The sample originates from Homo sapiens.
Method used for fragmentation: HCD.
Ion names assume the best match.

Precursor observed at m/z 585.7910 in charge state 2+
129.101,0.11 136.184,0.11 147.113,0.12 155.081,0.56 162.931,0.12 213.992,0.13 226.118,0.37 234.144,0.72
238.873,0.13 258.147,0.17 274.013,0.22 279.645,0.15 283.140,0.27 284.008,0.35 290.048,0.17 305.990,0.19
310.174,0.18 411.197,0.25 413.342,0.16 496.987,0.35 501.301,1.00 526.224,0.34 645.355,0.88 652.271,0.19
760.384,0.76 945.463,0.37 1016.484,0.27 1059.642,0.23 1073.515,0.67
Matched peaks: 147.113: y1; 234.144: y2; 501.301: y5; 645.355: y7; 760.384: y8; 945.463: y10; 1016.484: y11; 1073.515: y12; 155.081: b2; 226.118: b3; 283.140: b4; 411.197: b5; 526.224: b6; 129.101: y1-H2O; 652.271: b8-H2O
Proposed peptide: PGAGQDGSPGLSK - almost certain
PTMs: none; Taxon: Homo sapiens